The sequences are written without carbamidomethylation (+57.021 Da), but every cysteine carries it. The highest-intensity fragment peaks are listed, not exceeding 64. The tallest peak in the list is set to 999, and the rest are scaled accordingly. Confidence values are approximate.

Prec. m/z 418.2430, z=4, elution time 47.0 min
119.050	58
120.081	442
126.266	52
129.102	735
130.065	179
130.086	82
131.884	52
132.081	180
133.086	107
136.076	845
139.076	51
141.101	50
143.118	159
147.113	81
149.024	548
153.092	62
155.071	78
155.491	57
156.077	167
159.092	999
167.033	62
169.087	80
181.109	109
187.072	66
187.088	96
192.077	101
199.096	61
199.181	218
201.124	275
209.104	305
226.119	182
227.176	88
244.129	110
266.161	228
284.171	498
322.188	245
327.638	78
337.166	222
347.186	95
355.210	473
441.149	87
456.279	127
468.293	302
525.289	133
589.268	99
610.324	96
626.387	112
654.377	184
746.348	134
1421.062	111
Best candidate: ILDKVGINYWLAHK, very high
PTMs: none
Formula: C80H124N20O19
Calculated mass: 1668.9352 Da
Share of listed intensity explained: 52%
Bond coverage: 7 of 13
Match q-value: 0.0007
Fragment ions: 129.102 = y1-H2O, 130.086 = y1-NH3, 136.076 = Imm-Y, 147.113 = y1, 159.092 = Imm-W, 199.181 = a2, 227.176 = b2, 266.161 = y2-H2O, 284.171 = y2, 322.188 = internal LAH, 355.210 = y3, 456.279 = internal LDKV, 468.293 = y4, 626.387 = b6, 654.377 = y5

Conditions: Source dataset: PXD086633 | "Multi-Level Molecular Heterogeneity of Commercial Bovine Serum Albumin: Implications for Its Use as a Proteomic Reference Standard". Organism(s): Bos taurus. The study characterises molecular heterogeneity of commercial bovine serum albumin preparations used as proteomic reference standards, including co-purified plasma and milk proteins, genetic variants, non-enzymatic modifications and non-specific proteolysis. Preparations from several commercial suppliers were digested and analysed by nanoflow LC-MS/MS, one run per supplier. Proteins were subjected to digestion with trypsin. How were the spectra acquired? On Q Exactive, using HCD.